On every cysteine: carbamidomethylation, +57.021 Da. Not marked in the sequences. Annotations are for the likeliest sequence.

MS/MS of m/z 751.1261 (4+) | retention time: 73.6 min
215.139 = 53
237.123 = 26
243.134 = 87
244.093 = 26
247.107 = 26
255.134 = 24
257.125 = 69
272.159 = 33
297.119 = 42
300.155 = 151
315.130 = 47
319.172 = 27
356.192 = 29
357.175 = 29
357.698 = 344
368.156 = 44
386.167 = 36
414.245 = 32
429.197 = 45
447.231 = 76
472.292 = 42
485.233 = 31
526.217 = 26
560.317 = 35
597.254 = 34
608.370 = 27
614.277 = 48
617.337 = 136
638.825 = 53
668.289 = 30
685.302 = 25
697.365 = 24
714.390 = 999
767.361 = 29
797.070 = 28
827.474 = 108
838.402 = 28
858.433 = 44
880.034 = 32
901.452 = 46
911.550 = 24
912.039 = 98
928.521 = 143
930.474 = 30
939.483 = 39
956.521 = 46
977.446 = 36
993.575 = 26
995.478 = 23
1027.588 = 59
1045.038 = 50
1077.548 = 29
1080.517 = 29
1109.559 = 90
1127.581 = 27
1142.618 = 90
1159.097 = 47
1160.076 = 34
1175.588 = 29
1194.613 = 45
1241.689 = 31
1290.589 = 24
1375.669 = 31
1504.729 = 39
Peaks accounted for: 215.139 TL internal, 243.134 LE internal, 244.093 EN internal, 257.125 NAA internal, 272.159 a3, 297.119 ENA-H2O internal, 300.155 b3, 315.130 ENA internal, 319.172 y3, 356.192 NAAV internal, 357.175 LEN internal, 357.698 y7^2, 386.167 ENAA internal, 414.245 y8^2, 429.197 b4, 447.231 y4, 526.217 b5-NH3, 560.317 y5, 597.254 b6-NH3, 614.277 b6, 617.337 y6, 668.289 b7-NH3, 697.365 y7-NH3, 714.390 y7, 767.361 b8-NH3, 827.474 y8, 858.433 y24^3, 901.452 y25^3, 928.521 y9, 1027.588 y10, 1045.038 y19^2, 1109.559 y20^2, 1142.618 y11, 1159.097 y21^2, 1194.613 y22^2, 1241.689 y12
Top candidate: DALENAAVEAEM[+15.9949]EKDKVDVTLPGIQSGR
Conf.: 99%
Modifications: oxidation on M12 | Formula: C125H209N35O48S | Calculated monoisotopic mass: 3000.4710 Da | Share of listed intensity explained: 77% | Organism: Ectocarpus siliculosus | Measured neutral mass: 3000.475 Da

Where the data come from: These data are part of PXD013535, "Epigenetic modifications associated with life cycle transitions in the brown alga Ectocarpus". Sample species: Ectocarpus siliculosus. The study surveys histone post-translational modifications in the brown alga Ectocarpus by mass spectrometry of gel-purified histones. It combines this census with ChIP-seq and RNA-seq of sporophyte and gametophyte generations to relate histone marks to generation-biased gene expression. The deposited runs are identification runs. Proteins were digested with trypsin. The instrument was Q Exactive HF-X, and the fragmentation method was HCD.